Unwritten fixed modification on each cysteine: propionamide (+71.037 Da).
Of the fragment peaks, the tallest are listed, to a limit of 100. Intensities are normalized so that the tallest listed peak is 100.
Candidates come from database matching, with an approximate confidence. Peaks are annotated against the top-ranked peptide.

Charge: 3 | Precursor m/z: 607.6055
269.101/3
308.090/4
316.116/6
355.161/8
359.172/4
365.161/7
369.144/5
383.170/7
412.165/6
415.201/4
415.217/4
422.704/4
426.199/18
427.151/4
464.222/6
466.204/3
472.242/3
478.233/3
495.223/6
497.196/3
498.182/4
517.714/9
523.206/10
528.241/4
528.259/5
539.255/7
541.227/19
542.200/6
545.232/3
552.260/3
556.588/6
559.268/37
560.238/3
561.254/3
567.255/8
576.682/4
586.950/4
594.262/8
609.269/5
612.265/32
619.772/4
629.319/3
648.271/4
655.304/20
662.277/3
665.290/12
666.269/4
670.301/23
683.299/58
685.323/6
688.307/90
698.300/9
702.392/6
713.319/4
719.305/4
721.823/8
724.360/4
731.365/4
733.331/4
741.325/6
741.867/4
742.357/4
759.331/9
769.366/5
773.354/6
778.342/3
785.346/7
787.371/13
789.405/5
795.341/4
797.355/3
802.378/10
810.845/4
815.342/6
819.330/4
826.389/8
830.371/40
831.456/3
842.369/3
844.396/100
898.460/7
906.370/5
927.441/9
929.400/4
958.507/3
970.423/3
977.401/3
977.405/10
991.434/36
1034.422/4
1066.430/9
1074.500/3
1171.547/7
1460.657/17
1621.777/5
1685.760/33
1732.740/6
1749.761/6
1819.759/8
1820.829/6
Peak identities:
316.116  int EAD
355.161  int PQE
415.217  y3
422.704  y8^2+
426.199  b4
472.242  y4
541.227  int PQEAD
559.268  y5
594.262  b6-H2O
612.265  b6
655.304  a7
665.290  b7-H2O
666.269  b7-NH3
670.301  y6-H2O
683.299  b7
688.307  y6
698.300  y13^2+
769.366  y7-H2O
787.371  y7
802.378  a8
826.389  y8-H2O
830.371  b8
844.396  y8
927.441  y9-CH4SO
970.423  b10-CH4SO
977.405  b9
991.434  y9
1034.422  b10
1074.500  y10-CH4SO
1460.657  y14-CH4SO
1685.760  y16-CH4SO
1732.740  y16-NH3
1749.761  y16
Proposed peptide: APQEADAFM[+15.9949]GVESGHMK
Est. probability: 98%
Not ruled out: none found
PTMs: oxidation on M9
Monoisotopic mass: 1819.7869 Da
Mass error: +4.3 ppm
Matched intensity: 66%
Bonds covered: 11 of 16
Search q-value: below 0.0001
Protein match: Microtubule-associated protein 2 (MAP2, P11137)
Residues: 1084-1100
Neutral mass: 1819.795 Da
Stretches of unproven order: P2-E4, A5-D6, H15-K17

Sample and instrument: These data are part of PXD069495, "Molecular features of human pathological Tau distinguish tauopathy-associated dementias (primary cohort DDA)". Derived from Homo sapiens. Conditions of this sample: material: cerebral cortex; clinical group: Alzheimer disease; extract: sarkosyl-insoluble fraction. The peptides result from digestion with trypsin. The experiment used timsTOF Pro as its mass spectrometer.